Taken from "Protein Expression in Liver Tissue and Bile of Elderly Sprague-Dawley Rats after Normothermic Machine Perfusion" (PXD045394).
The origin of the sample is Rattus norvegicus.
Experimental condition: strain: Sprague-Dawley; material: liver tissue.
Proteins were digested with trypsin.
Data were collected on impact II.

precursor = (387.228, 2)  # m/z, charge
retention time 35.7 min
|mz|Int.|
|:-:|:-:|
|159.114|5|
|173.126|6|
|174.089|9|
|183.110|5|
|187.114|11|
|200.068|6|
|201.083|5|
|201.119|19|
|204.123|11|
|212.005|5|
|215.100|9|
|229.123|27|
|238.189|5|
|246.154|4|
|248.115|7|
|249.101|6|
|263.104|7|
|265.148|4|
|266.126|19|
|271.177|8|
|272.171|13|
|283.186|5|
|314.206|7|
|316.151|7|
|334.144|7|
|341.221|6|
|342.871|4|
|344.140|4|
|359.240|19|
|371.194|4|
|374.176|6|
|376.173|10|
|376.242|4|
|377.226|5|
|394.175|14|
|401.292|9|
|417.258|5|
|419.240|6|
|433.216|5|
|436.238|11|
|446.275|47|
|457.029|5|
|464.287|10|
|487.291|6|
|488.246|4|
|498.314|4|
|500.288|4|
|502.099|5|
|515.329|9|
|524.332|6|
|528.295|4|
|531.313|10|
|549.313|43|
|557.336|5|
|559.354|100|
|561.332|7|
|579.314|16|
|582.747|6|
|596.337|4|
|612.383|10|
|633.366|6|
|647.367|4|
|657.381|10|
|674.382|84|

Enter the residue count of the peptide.
Length: 7 residues.

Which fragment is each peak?
246.154 is y2 +AR, 359.240 is y3 +I, 446.275 is y4 +S, 559.354 is y5 +L, 674.382 is y6 +D, 215.100 is b2 +VD, 528.295 is b5 +LSI, 271.177 is y5-H2O++, 314.206 is internal LSI, 316.151 is internal DLS

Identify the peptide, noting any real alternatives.
VDLSIAR, 0.98

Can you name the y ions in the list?
y2, y3, y4, y5 and y6.